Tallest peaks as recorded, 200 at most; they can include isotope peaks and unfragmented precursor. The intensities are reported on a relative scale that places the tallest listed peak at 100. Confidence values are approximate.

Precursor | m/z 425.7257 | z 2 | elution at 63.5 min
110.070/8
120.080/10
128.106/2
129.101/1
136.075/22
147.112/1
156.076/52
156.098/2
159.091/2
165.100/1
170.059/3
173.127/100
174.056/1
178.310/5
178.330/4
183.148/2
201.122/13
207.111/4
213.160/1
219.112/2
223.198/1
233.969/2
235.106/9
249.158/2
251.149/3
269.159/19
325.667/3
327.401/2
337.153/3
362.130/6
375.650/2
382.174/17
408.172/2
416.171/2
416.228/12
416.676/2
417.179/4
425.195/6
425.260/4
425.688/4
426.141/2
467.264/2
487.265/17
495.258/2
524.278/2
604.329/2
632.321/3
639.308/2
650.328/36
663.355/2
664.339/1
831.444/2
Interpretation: SLYAFLH 98%
PTMs: none | Chemical formula: C42H59N9O10 | Calculated monoisotopic mass: 849.4385 Da | Intensity explained: 79% | Backbone bonds with an ion: 5 of 6 | Measured neutral mass: 849.437 Da | Termini: one end was not made by the enzyme
Peak annotations:
a2	173.127
y1	156.076
y5	650.328
imm(Y)	136.075
y2	269.159
y4	487.265
int YAF	382.174
b2	201.122
y3	416.228
imm(F)	120.080
int YA	235.106
imm(H)	110.070
int YA-CO	207.111
y2-H2O	251.149
y5++	325.667
int LYAF	495.258
int AF	219.112

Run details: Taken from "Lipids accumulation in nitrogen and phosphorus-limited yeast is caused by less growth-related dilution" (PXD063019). Organisms in this study: Yarrowia lipolytica and Rhodotorula toruloides. Experimental condition: strain: IFO0880; material: cells; method: label-free data-dependent acquisition, Orbitrap Fusion Lumos. Cleavage enzyme: trypsin. Fragmentation method: HCD.